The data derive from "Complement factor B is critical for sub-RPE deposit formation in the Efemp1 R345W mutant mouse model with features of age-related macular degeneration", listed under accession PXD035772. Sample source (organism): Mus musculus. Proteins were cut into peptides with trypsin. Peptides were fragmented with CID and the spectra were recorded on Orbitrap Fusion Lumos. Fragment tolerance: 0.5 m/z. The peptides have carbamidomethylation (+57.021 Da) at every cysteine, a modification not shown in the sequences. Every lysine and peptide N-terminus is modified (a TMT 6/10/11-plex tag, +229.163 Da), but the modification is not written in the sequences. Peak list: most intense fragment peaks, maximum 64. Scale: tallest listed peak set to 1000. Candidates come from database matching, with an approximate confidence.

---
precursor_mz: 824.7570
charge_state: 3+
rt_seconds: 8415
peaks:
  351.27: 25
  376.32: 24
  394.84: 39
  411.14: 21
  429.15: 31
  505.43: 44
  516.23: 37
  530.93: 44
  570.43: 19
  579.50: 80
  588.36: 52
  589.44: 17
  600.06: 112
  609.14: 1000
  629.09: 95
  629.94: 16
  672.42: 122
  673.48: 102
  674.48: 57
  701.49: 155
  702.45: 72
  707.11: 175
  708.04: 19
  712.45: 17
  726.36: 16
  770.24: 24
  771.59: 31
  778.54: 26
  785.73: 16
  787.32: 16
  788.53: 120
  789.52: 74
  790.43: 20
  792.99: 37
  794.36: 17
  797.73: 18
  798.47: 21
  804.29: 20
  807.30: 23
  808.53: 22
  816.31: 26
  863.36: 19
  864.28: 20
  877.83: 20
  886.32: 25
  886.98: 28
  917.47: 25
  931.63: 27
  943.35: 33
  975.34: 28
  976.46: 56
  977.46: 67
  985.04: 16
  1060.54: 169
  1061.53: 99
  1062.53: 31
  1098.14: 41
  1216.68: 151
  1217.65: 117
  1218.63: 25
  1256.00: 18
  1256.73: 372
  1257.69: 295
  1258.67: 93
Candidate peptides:
1. ASLSPMDEPVPDSESPVEK: 99%
PTMs: only the fixed ones | Cleavages seen: 10 of 18 | Source protein: Microtubule-associated protein 1B (Map1b, P14873) | Species: Mus musculus | Precursor neutral mass: 2471.249 Da | Order taken from the database: A1-S4, P5-D7, P11-S13, P16-V17
Annotation: y9^2 at 609.14, b10 at 1256.73, b10 iso1 at 1257.69, y11^2 at 707.11, b8 at 1060.54, y4 at 701.49, y9 at 1216.68, y5 at 788.53, y9 iso1 at 1217.65, y9-H2O^2 at 600.06, b8 iso1 at 1061.53, b10^2 at 629.09, b9^2 at 579.50, y5 iso1 at 789.52, y4 iso1 at 702.45, b4 at 588.36, y2 at 505.43, y5^2 at 394.84, b7 at 931.63, b13^2 at 778.54, y4^2 at 351.27, y6 at 917.47, y1 at 376.32, b6-H2O at 798.47, b4 iso1 at 589.44